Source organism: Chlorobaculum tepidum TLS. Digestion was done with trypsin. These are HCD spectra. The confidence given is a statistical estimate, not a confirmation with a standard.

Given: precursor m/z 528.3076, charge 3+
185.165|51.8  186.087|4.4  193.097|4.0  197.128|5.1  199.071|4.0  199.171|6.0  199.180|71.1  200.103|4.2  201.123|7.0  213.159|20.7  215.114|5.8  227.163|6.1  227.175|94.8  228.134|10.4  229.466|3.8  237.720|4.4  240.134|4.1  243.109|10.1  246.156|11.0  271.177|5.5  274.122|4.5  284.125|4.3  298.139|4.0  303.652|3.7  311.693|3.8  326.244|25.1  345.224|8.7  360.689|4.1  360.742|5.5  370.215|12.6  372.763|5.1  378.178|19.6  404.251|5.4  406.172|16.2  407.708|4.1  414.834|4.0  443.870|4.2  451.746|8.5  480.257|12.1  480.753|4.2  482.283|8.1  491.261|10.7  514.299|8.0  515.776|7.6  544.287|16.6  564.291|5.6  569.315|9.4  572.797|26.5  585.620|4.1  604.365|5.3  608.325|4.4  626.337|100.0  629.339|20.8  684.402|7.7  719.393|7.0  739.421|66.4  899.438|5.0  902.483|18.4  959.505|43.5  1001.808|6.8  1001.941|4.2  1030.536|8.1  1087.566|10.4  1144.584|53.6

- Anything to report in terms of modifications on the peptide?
  No, none.

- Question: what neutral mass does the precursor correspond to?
  Mass (neutral) 1581.901 Da, computed as (m/z − 1.00728) × 3.

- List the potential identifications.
  ILVIGGAGYIGSHVAR, probability 0.99

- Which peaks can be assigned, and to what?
  626.337: y(6) | 227.175: b(2) | 199.180: a(2) | 739.421: y(7) | 1144.584: y(12) | 185.165: internal-LV-CO | 959.505: y(9) | 572.797: y(12)++ | 326.244: b(3) | 629.339: y(13)++ | 213.159: internal-LV | 902.483: y(8) | 544.287: y(11)++ | 370.215: y(7)++ | 480.257: y(9)++ | 246.156: y(2) | 228.134: internal-IGG | 1087.566: y(11) | 243.109: internal-GGAG | 569.315: y(5) | 345.224: y(3) | 451.746: y(8)++ | 1030.536: y(10) | 482.283: y(4) | 515.776: y(10)++ | 608.325: y(6)-H2O | 186.087: internal-GGA

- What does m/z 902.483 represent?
  That's y(8) at m/z 902.483, in other words the last 8 residues (YIGSHVAR), charge 1+.

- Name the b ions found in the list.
  b2 and b3.